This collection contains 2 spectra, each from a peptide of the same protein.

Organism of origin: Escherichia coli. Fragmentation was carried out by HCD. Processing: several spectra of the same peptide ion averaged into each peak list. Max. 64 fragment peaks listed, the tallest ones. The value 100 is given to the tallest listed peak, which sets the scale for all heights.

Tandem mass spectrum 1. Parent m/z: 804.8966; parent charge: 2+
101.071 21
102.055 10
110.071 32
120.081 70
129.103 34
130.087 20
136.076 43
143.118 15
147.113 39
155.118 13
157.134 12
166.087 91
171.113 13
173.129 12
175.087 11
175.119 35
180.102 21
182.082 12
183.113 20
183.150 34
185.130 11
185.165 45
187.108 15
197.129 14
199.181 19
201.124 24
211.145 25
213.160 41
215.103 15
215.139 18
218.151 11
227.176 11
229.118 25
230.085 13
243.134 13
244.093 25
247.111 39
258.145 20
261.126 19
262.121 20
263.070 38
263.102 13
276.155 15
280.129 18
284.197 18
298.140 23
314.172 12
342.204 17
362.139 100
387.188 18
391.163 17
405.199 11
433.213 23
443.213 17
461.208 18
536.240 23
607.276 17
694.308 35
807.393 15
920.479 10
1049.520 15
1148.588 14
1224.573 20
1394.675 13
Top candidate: VM(ox)DVVELISAMEEK
P(correct): 0.99
Assigned peaks: 362.14 -> b3, 147.11 -> y1, 247.11 -> b2, 694.31 -> y6, 129.10 -> y1-H2O, 433.21 -> a4, 536.24 -> y4, 298.14 -> b3-CH4SO, 183.11 -> b2-CH4SO, 130.09 -> y1-NH3, 258.15 -> y2-H2O, 461.21 -> b4, 387.19 -> y3-H2O, 342.20 -> internal VEL, 443.21 -> internal DVVE, 607.28 -> y5, 807.39 -> y7, 276.16 -> y2, 1049.52 -> y9, 1148.59 -> y10, 314.17 -> internal DVV, 405.20 -> y3, 920.48 -> y8, 102.06 -> imm. E

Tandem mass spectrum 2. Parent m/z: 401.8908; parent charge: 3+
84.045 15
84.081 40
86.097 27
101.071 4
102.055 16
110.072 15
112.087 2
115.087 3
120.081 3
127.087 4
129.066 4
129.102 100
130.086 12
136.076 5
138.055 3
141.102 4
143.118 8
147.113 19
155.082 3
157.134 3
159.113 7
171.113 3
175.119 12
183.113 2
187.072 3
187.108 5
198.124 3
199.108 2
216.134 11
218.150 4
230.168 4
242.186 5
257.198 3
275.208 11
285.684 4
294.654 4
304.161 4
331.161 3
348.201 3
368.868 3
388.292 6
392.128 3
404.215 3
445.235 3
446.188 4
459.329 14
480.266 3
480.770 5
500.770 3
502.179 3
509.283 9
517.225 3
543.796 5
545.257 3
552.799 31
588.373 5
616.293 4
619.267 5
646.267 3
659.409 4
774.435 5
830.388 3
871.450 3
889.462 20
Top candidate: VSKDDAEALKK
P(correct): 0.99
Assigned peaks: 129.10 -> y1-H2O, 84.08 -> imm. K-NH3, 552.80 -> y10++, 86.10 -> imm. L/I, 889.46 -> y8, 147.11 -> y1, 102.06 -> imm. E, 84.05 -> imm. E-H2O, 459.33 -> y4, 130.09 -> y1-NH3, 275.21 -> y2, 509.28 -> y9++, 159.11 -> a2, 388.29 -> y3, 588.37 -> y5, 543.80 -> y10-H2O++, 774.44 -> y7, 187.11 -> b2, 230.17 -> y4++, 446.19 -> internal SKDD, 616.29 -> b6, 659.41 -> y6, 285.68 -> y5-H2O++, 331.16 -> internal SKD, 871.45 -> y8-H2O, 545.26 -> b5, 445.24 -> y8++, 257.20 -> y2-H2O, 368.87 -> y10+++, 500.77 -> y9-NH3++

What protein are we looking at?
Large ribosomal subunit protein bL12 (rplL, P0A7K2).

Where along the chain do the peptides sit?
VMDVVELISAMEEK (17-30), VSKDDAEALKK (99-109).

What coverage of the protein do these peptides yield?
The coverage comes to 25 of 121 residues, or 21%.